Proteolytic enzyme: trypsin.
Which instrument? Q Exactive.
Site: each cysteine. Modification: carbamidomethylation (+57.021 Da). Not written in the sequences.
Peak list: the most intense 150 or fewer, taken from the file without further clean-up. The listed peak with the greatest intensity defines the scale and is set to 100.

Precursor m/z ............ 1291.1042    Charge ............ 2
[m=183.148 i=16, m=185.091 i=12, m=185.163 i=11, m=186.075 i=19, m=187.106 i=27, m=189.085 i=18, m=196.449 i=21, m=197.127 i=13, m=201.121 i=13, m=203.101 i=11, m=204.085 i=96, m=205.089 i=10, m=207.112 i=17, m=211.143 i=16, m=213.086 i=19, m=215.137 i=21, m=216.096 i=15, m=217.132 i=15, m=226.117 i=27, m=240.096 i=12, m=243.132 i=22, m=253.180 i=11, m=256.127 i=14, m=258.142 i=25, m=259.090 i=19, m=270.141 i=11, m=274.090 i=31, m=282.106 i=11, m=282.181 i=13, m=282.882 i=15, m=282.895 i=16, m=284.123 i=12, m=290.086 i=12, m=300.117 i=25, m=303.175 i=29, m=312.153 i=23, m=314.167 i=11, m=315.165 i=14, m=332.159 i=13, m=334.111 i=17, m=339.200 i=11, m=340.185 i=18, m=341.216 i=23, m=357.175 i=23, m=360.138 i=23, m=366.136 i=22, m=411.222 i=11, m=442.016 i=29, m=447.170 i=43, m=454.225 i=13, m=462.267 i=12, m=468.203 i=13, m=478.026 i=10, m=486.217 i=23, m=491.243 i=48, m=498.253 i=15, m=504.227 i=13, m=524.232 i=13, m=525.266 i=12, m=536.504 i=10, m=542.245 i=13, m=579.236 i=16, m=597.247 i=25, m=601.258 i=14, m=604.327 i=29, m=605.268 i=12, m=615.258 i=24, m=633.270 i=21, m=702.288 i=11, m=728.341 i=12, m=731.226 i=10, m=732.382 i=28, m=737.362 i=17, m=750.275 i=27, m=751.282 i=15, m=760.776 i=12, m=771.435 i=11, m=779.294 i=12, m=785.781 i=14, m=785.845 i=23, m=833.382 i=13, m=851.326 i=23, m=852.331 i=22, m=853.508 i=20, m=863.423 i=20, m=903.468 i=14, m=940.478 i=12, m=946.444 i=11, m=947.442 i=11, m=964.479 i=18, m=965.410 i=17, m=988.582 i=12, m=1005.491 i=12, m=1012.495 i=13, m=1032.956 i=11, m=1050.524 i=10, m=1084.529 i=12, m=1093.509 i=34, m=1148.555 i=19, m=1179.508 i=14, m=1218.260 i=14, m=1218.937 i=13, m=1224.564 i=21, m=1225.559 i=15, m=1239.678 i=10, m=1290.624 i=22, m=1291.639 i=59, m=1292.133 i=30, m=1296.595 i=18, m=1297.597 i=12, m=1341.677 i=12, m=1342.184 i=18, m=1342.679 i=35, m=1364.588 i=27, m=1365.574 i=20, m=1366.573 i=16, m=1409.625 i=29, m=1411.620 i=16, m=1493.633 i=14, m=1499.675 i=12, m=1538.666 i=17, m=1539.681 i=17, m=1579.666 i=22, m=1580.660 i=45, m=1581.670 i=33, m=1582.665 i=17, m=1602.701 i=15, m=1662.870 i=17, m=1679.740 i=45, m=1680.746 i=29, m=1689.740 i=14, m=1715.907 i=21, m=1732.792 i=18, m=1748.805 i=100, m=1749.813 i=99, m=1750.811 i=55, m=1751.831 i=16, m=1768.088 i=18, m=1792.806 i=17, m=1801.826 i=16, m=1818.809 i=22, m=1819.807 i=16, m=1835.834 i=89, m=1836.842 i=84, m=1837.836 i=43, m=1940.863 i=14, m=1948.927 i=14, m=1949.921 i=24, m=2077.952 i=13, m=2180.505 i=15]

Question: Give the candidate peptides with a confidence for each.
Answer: SVSTEEISPLENAMETMQLTNEK
Estimated confidence: 99%

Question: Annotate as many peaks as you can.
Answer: 491.243 y4, 604.327 y5, 732.382 y6, 863.423 y7, 964.479 y8, 1093.509 y9, 1224.564 y10, 1409.625 y12, 1538.666 y13, 1748.805 y15, 1835.834 y16, 1948.927 y17, 2077.952 y18, 187.106 b2, 504.227 b5, 633.270 b6, 833.382 b8, 258.142 y2-H2O, 947.442 y8-NH3, 1818.809 y16-NH3, 256.127 b3-H2O, 357.175 b4-H2O, 486.217 b5-H2O, 615.258 b6-H2O, 728.341 b7-H2O, 340.185 internal-PLE, 360.138 internal-TEE, 447.170 internal-STEE, 454.225 internal-PLEN, 525.266 internal-PLENA, 1225.559 y10 isotope, 1539.681 y13 isotope, 1749.813 y15 isotope, 1750.811 y15 2nd isotope, 1819.807 y16-NH3 isotope, 1836.842 y16 isotope, 1837.836 y16 2nd isotope, 1949.921 y17 isotope

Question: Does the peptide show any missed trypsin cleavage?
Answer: Count: 0.

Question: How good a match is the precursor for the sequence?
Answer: We calculate m/z 1291.1040, so the error is +0.1 ppm.

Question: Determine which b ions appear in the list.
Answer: b2, b5, b6 and b8.